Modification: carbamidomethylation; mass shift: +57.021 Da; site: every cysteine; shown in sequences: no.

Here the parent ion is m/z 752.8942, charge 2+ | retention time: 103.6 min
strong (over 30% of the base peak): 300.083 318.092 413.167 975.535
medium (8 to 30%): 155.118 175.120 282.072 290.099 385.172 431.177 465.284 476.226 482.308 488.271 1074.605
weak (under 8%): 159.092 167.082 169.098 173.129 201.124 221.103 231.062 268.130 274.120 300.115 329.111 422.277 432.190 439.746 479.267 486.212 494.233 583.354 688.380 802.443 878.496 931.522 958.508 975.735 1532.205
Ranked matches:
- [Formyl]-SDSLVPGTHTPPIR - good
Modifications: formylation on the N-terminus
Formula: C65H105N19O22
Mass error: +3.8 ppm
Matched intensity: 82%
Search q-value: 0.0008
Observed mass: 1503.774 Da
Order not shown by the fragments: S1-D2, G7-H9, P11-I13
Fragment matches:
- 173.129: SL-CO internal
- 175.120: y(1)
- 201.124: SL internal
- 231.062: b(2)
- 290.099: a(3)
- 300.083: b(3)-H2O
- 318.092: b(3)
- 413.167: b(4)-H2O
- 431.177: b(4)
- 439.746: y(8)(2+)
- 465.284: y(4)-NH3
- 479.267: y(9)-H2O(2+)
- 482.308: y(4)
- 488.271: y(9)(2+)
- 494.233: PGTHT internal
- 583.354: y(5)
- 958.508: y(9)-NH3
- 975.535: y(9)
- 1074.605: y(10)

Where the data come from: Material from Mus musculus was analysed. Protein digestion was performed with trypsin. Measured on Q Exactive (HCD).